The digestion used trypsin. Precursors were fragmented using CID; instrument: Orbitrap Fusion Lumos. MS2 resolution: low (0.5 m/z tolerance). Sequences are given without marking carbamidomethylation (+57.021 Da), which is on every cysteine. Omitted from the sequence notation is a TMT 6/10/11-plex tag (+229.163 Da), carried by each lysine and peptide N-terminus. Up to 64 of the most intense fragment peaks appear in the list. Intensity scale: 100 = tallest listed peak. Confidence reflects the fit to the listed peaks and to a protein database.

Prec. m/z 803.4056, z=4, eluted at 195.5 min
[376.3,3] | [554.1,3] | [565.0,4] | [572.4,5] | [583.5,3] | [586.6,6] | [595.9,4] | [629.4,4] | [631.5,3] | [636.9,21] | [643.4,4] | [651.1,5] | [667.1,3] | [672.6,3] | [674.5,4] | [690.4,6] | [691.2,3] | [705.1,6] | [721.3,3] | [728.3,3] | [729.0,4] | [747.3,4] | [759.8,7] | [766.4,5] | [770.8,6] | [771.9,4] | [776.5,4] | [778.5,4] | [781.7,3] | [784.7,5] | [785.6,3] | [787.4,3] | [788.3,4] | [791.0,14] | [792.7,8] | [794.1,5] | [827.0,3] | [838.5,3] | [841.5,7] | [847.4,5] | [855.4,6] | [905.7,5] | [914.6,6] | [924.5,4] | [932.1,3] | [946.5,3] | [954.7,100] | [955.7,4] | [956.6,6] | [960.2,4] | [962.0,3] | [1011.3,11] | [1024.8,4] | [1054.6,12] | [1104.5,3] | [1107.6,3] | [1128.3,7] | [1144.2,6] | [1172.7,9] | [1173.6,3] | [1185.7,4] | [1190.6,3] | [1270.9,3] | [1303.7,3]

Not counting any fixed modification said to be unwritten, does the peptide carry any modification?
No, nothing to report.

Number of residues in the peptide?
The peptide has 28 residues.

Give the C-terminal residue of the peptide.
Arginine, R.

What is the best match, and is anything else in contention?
  GPTSVGLDFSLPGMEHVYGIPEHADSLR - confident

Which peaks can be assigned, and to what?
572.4: b4; 636.9: y17+++; 791.0: y21+++; 841.5: b7; 924.5: y8; 954.7: y17++; 956.6: b8; 1011.3: y18++; 1054.6: y19++; 1128.3: y20++; 1144.2: b20++; 1172.7: b10-H2O; 1173.6: b10-H2O isotope; 1185.7: y21++; 1190.6: b10; 1270.9: y23++; 1303.7: b11

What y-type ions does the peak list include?
y8, y17, y18, y19, y20, y21 and y23.

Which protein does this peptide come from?
Glucosidase II alpha subunit (Ganab, D3ZAN3), residues 262 to 289 (other genes whose proteins hold it: 1).

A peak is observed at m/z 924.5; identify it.
m/z 924.5: y8, the last 8 residues (PEHADSLR), charge 1+.

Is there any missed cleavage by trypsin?
It has none.